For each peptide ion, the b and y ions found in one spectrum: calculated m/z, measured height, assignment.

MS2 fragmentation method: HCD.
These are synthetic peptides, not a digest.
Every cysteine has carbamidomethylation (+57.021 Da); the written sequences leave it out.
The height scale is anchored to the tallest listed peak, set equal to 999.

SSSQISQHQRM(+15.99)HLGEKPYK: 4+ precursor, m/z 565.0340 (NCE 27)
(147.113) 30 "y1"
(175.071) 230 "b2"
(390.162) 30 "b4"
(407.229) 30 "y3"
(417.740) 30 "y7++"
(503.246) 10 "b5"
(513.933) 10 "y12+++"
(535.324) 20 "y4"
(585.630) 260 "y14+++"
(623.325) 340 "y15+++"
(637.837) 10 "y10++"
(666.011) 210 "y16+++"
(695.022) 999 "y17+++"
(701.867) 10 "y11++"
(704.341) 20 "b18+++"
(712.328) 40 "b12++"
(721.388) 90 "y6"
(724.032) 240 "y18+++"
(770.396) 40 "y12++"
(877.941) 50 "y14++"
(934.483) 30 "y15++"

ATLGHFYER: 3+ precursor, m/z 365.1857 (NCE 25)
(173.092) 210 "b2"
(175.119) 140 "y1"
(304.162) 50 "y2"
(307.650) 20 "y4++"
(376.180) 889 "y5++"
(404.690) 999 "y6++"
(461.233) 919 "y7++"
(467.225) 320 "y3"
(511.756) 430 "y8++"
(614.293) 769 "y4"
(751.352) 100 "y5"
(808.374) 370 "y6"

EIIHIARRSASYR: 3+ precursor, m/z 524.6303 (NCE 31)
(175.119) 999 "y1"
(243.134) 526 "b2"
(370.196) 210 "y6++"
(483.765) 158 "y8++"
(493.277) 473 "b4"
(495.304) 263 "b8++"
(540.307) 368 "y9++"
(583.283) 368 "y5"
(608.837) 578 "y10++"
(665.379) 526 "y11++"
(699.386) 421 "b12++"

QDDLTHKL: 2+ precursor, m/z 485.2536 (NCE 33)
(132.102) 168 "y1"
(244.093) 135 "b2"
(249.655) 45 "y4++"
(260.197) 999 "y2"
(306.197) 202 "y5++"
(355.659) 22 "b6++"
(359.120) 101 "b3"
(363.711) 180 "y6++"
(397.256) 651 "y3"
(419.706) 292 "b7++"
(421.224) 79 "y7++"
(498.303) 819 "y4"
(611.388) 213 "y5"
(726.414) 359 "y6"
(838.405) 34 "b7"
(841.441) 281 "y7"

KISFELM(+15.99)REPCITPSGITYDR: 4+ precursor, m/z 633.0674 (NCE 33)
(175.119) 999 "y1"
(242.186) 154 "b2"
(277.632) 77 "y4++"
(290.146) 135 "y2"
(341.188) 19 "b8+++"
(453.209) 327 "y3"
(454.727) 519 "y8++"
(476.287) 38 "b4"
(505.251) 77 "y9++"
(511.279) 19 "b8++"
(541.274) 192 "b13+++"
(554.257) 865 "y4"
(561.793) 38 "y10++"
(575.800) 192 "b9++"
(605.329) 135 "b5"
(624.326) 211 "b10++"
(659.338) 192 "b17+++"
(667.341) 115 "y5"
(690.335) 173 "y12++"
(704.342) 557 "b11++"
(718.413) 38 "b6"
(724.362) 480 "y6"
(747.375) 173 "b19+++"
(760.884) 173 "b12++"
(811.394) 500 "y7"
(908.447) 826 "y8"
(931.961) 38 "b16++"
(1009.495) 38 "y9"
(1150.593) 19 "b9"